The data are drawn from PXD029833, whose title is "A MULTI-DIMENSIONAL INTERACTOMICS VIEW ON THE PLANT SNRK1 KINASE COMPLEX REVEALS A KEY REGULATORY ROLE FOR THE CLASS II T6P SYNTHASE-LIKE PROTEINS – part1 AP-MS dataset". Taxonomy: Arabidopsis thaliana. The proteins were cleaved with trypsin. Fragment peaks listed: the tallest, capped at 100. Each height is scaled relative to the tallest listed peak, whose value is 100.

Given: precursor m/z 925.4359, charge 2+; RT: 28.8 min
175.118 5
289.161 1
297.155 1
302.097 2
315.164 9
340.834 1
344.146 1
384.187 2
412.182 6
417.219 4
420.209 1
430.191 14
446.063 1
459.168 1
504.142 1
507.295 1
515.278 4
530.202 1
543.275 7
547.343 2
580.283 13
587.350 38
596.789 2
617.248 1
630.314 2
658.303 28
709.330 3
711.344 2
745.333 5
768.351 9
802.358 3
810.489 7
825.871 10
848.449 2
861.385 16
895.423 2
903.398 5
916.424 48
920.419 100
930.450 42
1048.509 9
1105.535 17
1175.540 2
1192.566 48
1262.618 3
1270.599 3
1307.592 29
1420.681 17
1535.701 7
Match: KADDLDSGKPNEYQNR
Assignment confidence: 99%
Mods: none; Formula: C76H120N24O30; Precursor error: -1.6 ppm; Intensity explained: 88%; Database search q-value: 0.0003; Organism: Arabidopsis thaliana; Order taken from the database: P10-N11
Peak assignments: 920.419 y7, 1192.566 y10, 916.424 p-18^2, 930.450 b9, 1307.592 y11, 658.303 b6, 1420.681 y12, 1105.535 y9, 861.385 y15^2, 430.191 b4, 580.283 y4, 825.871 y14^2, 1048.509 y8, 315.164 b3, 768.351 y13^2, 1535.701 y13, 543.275 b5, 412.182 b4-18, 175.118 y1, 745.333 b7, 903.398 y7-17, 515.278 a5, 417.219 y3, 1270.599 b12, 802.358 b8, 709.330 y5, 1175.540 y10-17, 302.097 int(ADD), 596.789 y10^2, 297.155 b3-18, 459.168 int(DDLD), 289.161 y2, 344.146 int(DDL)